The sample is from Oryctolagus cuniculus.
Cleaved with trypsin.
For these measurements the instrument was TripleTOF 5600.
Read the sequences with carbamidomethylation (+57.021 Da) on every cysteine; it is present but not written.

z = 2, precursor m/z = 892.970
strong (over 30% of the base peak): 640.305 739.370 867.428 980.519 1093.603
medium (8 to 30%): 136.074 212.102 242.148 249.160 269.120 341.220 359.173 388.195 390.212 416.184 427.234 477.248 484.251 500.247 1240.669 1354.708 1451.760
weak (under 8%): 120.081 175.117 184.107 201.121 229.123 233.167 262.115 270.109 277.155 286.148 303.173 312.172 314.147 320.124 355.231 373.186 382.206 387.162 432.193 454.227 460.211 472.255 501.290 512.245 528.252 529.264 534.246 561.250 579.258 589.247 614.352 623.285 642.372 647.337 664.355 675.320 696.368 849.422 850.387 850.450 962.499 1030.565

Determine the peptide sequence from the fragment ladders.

The 2+ precursor ion, m/z 892.970, has neutral mass 1783.925 Da.

y-ion series, C-terminus onward, starting at 19.018 (water plus a proton):
y1 175.117: +156.099 = R
y2 303.173: +128.056 = Q
y3 390.212: +87.039 = S
y4 477.248: +87.036 = S
y5 640.305: +163.057 = Y
y6 739.370: +99.065 = V
y7 867.428: +128.058 = Q
y8 980.519: +113.091 = L/I
y9 1093.603: +113.084 = L/I
y10 1240.669: +147.066 = F
y11 1354.708: +114.039 = N
y12 1451.760: +97.052 = P
Whole peptide (MH+) minus the last y ion: 333.17 = a gap (residues unknown)

Putting the steps together: <gap 333.17>PNFLLQVYSSQR. This is not a full sequence. L = Leu or Ile.

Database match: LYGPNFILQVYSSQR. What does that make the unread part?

LYG accounts for the 333.17 gap (calc. 333.169).
Peptide mass: 1783.926 Da (calculated).

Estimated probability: 99%
Peak identities: [(980.519, "y8"), (867.428, "y7"), (1093.603, "y9"), (640.305, "y5"), (739.370, "y6"), (1240.669, "y10"), (212.102, "PN internal"), (359.173, "PNF internal"), (136.074, "imm(Y)"), (1451.760, "y12"), (477.248, "y4"), (1354.708, "y11"), (242.148, "LQ internal"), (249.160, "a2"), (341.220, "LQV internal"), (390.212, "y3"), (849.422, "y7-18"), (120.081, "imm(F)"), (962.499, "y8-18"), (675.320, "b6-17"), (286.148, "y2-17"), (472.255, "PNFI internal"), (623.285, "y5-17"), (175.117, "y1"), (528.252, "b5-17"), (373.186, "y3-17"), (277.155, "b2"), (184.107, "PN-28 internal"), (460.211, "y4-17"), (303.173, "y2")]